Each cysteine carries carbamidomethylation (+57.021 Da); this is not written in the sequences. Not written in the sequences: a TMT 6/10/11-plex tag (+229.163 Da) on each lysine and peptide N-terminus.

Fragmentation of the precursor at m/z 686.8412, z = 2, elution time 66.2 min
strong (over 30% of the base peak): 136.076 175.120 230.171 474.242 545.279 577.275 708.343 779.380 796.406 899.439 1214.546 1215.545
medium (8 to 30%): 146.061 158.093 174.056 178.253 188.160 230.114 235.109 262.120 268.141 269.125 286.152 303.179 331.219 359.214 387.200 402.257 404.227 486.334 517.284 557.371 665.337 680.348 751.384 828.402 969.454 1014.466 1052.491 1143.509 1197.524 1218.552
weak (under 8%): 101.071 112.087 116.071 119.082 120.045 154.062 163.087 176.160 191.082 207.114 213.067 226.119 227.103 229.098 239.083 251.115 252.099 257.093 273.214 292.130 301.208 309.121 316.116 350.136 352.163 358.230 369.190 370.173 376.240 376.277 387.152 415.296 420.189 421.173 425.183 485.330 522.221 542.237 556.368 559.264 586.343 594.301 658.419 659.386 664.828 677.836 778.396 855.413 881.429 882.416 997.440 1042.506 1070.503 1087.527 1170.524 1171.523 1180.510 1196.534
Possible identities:
1. EDAYAW(+3.99)TQR | 0.90
Chemical formula: C57[13C]4H90N15[15N]O20; Calculated monoisotopic mass: 1371.6622 Da; Precursor error: +4.1 ppm; Backbone bonds with an ion: 8 of 8; Observed mass: 1371.668 Da; Order not fixed by the main ion series: none
What each peak is: 474.242 (b2), 708.343 (b4), 899.439 (y7), 545.279 (b3), 230.171 (tag ion), 175.120 (y1), 779.380 (b5), 577.275 (y4-NH3), 136.076 (Y immonium), 1014.466 (y8), 969.454 (b6), 680.348 (a4), 359.214 (b1), 331.219 (a1), 286.152 (y2-NH3), 158.093 (y1-NH3), 665.337 (y5), 230.114 (int. TQ), 828.402 (y6), 303.179 (y2), 517.284 (a3), 235.109 (int. AY), 387.200 (y3-NH3), 751.384 (a5), 262.120 (int. AW(+3.99)), 404.227 (y3), 1052.491 (b7-H2O), 594.301 (y4), 350.136 (int. DAY), 1070.503 (b7), 207.114 (int. AY-CO), 1042.506 (a7), 425.183 (int. YAW(+3.99)), 421.173 (int. DAYA), 677.836 (precursor-H2O^2), 112.087 (R-NH3 immonium), 292.130 (int. W(+3.99)T), 881.429 (y7-H2O), 420.189 (int. W(+3.99)TQ), 101.071 (Q immonium), 882.416 (y7-NH3), 997.440 (y8-NH3)

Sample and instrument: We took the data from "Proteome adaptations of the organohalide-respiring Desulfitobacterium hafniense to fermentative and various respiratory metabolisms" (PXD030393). Sample source (organism): Desulfitobacterium hafniense DCB-2. Conditions of this sample: strain: DCB-2; material: cells; extract: OFF-Gel peptide fraction; fraction: 01. The peptides result from digestion with trypsin. Mass spectrometer: Orbitrap Fusion Lumos. Fragmentation method: HCD.